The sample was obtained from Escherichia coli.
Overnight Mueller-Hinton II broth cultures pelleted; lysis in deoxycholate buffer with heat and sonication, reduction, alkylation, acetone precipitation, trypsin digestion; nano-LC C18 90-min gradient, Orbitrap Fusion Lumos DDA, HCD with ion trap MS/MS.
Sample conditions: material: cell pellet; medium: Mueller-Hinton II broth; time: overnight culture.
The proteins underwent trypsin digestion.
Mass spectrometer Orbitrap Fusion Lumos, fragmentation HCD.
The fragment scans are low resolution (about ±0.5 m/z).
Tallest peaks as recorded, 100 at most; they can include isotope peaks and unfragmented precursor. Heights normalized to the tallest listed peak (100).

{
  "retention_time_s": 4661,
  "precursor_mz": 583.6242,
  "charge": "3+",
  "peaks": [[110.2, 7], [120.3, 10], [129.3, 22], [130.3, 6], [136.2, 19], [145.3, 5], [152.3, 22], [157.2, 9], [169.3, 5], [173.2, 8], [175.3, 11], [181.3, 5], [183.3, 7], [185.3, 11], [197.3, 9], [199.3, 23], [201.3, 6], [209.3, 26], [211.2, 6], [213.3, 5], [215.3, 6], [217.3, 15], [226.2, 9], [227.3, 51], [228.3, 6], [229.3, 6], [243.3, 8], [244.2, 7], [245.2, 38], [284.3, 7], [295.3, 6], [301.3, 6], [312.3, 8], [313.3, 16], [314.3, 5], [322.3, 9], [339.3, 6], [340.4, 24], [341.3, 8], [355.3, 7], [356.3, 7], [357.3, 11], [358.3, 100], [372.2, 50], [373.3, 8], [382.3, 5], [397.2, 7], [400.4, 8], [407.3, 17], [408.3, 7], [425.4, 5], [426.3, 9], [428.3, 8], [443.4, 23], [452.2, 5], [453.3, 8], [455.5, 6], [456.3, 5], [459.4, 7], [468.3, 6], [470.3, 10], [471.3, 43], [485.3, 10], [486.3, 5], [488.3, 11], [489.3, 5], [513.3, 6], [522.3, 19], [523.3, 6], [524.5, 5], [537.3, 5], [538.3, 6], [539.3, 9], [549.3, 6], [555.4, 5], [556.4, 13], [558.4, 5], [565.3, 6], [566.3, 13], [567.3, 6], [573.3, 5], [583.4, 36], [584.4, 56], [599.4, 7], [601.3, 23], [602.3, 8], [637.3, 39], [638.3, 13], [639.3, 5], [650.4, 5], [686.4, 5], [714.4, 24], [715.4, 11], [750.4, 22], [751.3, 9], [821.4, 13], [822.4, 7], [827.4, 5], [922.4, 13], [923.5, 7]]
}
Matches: {"DPQM(ox)LLITAIDDTMR": 0.99}
Precursor error: +1.3 ppm; Intensity explained: 21%; Cleavages seen: 11 of 14; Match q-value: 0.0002; Protein match: Uncharacterized protein YmgD (ymgD, P0AB46); Protein's organism: Escherichia coli; Neutral mass: 1747.851 Da; Stretches of unproven order: D1-P2, Q3-M4, T13-M14
Marked peaks: y5 637.3, b6 714.4, b5 601.3, y6 750.4, y4 522.3, y3 407.3, y7 821.4, y8 922.4, y5 isotope 638.3, b4 488.3, b6 isotope 715.4, y1 175.3, b4-H2O 470.3, y6 isotope 751.3, b5 isotope 602.3, y7 isotope 822.4, y8 isotope 923.5, y4 isotope 523.3, b2 213.3, b7 827.4